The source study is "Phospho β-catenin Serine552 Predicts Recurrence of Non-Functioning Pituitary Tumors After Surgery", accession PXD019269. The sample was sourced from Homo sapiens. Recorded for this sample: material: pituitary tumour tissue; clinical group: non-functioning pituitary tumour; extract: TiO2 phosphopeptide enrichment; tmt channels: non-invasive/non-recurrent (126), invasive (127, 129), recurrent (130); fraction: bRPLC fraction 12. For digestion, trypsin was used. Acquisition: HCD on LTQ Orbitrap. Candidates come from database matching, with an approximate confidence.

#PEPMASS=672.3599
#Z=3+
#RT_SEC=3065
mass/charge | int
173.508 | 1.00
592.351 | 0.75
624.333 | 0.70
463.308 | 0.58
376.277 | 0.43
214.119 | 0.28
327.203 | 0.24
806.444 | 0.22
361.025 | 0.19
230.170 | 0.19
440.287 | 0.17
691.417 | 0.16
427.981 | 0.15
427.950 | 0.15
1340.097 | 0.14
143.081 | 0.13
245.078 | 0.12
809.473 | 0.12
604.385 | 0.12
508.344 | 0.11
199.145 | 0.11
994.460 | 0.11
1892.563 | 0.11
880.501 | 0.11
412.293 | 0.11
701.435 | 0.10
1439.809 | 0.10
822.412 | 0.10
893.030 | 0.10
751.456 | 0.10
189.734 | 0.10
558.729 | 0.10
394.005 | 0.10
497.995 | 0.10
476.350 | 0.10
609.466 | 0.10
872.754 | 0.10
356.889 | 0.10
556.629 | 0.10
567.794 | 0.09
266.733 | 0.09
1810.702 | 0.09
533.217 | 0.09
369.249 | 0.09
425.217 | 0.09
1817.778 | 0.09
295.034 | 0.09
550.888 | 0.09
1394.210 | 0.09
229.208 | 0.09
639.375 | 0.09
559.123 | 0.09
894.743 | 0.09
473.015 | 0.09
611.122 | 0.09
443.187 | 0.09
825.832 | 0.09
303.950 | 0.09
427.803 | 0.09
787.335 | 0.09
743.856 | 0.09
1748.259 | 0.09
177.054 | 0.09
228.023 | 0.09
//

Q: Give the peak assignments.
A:
376.277  y1+
463.308  y2+
592.351  y3+
691.417  y4+
806.444  y5+
143.081  b2+
214.119  b3+
327.203  b4+
440.287  b5+
412.293  a5+
369.249  internal AALL
230.170  tag ion

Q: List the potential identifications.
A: AAALLLQNDNNADVESK(tmt)
Est. probability: 99%
Runners-up: none